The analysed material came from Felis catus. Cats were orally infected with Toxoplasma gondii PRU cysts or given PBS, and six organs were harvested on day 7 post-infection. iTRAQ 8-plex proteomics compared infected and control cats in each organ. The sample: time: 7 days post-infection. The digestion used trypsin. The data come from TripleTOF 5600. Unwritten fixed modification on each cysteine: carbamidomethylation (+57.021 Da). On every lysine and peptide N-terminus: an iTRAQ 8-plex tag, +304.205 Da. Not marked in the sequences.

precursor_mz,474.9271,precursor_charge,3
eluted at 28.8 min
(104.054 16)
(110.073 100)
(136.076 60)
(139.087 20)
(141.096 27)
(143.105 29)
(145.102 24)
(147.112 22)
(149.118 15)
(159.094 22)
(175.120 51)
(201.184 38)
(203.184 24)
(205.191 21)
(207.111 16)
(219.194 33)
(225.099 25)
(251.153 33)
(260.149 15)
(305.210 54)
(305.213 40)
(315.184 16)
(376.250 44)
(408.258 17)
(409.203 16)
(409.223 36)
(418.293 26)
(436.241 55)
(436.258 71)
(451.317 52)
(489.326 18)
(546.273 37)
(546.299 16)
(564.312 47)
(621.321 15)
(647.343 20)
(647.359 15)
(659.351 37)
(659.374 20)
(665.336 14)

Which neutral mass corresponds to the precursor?
1421.759 Da, obtained as 3 × (m/z − 1.00728).

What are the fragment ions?
110.073 is immonium H, 436.258 is b1, 175.120 is y1, 564.312 is b2, 305.213 is intact tag, 546.273 is y4, 659.351 is y5, 409.223 is y3, 647.343 is b3-H2O, 408.258 is a1, 546.299 is b2-H2O, 104.054 is immonium M

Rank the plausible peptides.
1. MQTVLHSFR (confident)

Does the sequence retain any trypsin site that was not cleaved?
None.

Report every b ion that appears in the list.
b1 and b2.